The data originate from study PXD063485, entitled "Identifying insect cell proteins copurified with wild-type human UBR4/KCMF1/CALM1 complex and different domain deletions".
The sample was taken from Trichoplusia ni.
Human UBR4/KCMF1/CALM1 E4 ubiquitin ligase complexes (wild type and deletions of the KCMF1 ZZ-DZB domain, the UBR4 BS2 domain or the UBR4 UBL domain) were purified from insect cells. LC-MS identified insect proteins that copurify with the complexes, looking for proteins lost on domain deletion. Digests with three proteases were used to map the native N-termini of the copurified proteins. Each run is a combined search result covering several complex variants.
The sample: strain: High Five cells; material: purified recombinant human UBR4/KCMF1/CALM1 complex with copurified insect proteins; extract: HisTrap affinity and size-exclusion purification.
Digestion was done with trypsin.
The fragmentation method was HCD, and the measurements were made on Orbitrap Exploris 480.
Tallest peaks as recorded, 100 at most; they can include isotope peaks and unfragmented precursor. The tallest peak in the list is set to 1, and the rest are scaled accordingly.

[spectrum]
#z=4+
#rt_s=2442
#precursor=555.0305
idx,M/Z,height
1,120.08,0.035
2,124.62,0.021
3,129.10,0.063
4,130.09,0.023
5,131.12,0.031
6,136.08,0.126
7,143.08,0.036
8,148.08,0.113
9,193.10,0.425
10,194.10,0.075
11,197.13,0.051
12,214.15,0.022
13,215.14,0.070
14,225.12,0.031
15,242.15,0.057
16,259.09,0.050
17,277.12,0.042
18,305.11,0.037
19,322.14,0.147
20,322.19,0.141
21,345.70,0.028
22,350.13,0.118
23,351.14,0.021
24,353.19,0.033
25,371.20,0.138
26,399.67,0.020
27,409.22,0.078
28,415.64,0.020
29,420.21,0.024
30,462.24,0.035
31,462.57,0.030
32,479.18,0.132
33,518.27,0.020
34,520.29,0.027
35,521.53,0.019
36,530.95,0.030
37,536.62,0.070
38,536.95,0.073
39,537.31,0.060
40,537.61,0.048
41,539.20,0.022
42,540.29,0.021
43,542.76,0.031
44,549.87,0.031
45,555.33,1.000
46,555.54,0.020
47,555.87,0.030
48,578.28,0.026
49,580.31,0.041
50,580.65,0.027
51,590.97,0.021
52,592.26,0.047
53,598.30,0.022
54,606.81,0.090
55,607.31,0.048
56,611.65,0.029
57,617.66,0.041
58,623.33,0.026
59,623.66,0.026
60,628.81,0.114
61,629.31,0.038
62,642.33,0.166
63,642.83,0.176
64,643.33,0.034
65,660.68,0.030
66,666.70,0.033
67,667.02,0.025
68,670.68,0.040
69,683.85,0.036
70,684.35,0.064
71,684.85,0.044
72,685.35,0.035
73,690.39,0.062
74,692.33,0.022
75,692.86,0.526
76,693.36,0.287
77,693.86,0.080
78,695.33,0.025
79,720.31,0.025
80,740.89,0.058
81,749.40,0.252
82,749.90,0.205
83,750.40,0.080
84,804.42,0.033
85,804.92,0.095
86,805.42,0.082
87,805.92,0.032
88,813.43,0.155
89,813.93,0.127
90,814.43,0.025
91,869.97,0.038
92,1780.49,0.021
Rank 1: [Carbamidomethyl]-YEELQITAGRHGDSVRNSK
Est. probability: 0.35
Fragment ions:
y1-H2O	129.10
y1-NH3	130.09
Imm-Y	136.08
a1	193.10
a1 isotope	194.10
internal-IT-H2O	197.13
internal-LQ-CO	214.15
internal-IT	215.14
internal-LQ	242.15
internal-EE	259.09
a2	322.14
y6 2+	345.70
b2	350.13
b2 isotope	351.14
y13 3+	462.24
y13 3+ isotope	462.57
b3	479.18
y16 3+	580.31
y16 3+ isotope	580.65
b4	592.26
y11-NH3 2+	598.30
y11 2+	606.81
y11 2+ isotope	607.31
y17 3+	623.33
y17 3+ isotope	623.66
y12 2+	642.33
y12 2+ isotope	642.83
y12 2+ 2nd isotope	643.33
y13-H2O 2+	683.85
y13-NH3 2+	684.35
y13-NH3 2+ isotope	684.85
y13-NH3 2+ 2nd isotope	685.35
y6	690.39
y13 2+	692.86
y13 2+ isotope	693.36
y13 2+ 2nd isotope	693.86
b5	720.31
y14-NH3 2+	740.89
y14 2+	749.40
y14 2+ isotope	749.90
y14 2+ 2nd isotope	750.40
y15-H2O 2+	804.42
y15-NH3 2+	804.92
y15-NH3 2+ isotope	805.42
y15-NH3 2+ 2nd isotope	805.92
y15 2+	813.43
y15 2+ isotope	813.93
y15 2+ 2nd isotope	814.43
y16 2+	869.97